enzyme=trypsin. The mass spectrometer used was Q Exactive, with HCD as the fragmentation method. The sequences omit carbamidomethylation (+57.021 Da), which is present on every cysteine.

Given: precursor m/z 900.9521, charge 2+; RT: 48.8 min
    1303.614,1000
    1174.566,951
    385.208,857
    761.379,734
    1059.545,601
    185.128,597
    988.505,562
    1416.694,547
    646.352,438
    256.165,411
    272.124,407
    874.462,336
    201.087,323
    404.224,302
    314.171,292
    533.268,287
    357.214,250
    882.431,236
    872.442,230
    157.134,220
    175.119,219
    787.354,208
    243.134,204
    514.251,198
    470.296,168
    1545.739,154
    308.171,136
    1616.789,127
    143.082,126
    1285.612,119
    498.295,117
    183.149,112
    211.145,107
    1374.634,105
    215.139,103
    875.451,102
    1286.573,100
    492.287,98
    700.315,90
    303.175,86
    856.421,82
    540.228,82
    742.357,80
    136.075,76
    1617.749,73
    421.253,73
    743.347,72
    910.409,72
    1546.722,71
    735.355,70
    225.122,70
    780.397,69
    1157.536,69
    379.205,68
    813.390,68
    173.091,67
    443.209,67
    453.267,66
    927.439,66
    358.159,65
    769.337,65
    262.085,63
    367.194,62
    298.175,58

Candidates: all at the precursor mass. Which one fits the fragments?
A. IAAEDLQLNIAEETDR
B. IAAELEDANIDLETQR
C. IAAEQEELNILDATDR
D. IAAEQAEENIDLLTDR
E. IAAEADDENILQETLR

IAAELEDANIDLETQR, choice B. Ion types: b and y; matched: 7 for A, 21 for B, 7 for C, 7 for D and 8 for E.

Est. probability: 99%
Fragment annotation: y11 (1303.61) | y10 (1174.57) | b4 (385.21) | y6 (761.38) | y9 (1059.55) | b2 (185.13) | y8 (988.51) | y12 (1416.69) | y5 (646.35) | b3 (256.17) | int(AAE) (272.12) | y7 (874.46) | int(AE) (201.09) | y3 (404.22) | int(AEL) (314.17) | y4 (533.27) | a4 (357.21) | a2 (157.13) | y1 (175.12) | int(EL) (243.13) | a5 (470.30) | y13 (1545.74) | y14 (1616.79) | int(AA) (143.08) | y11-H2O (1285.61) | b5 (498.30) | int(EL-CO) (215.14) | y11-NH3 (1286.57) | y2 (303.18) | b7 (742.36) | b9-NH3 (910.41) | int(EL-H2O) (225.12) | y10-NH3 (1157.54) | b8 (813.39) | int(AE-CO) (173.09) | b9 (927.44) | int(LED) (358.16) | b4-H2O (367.19)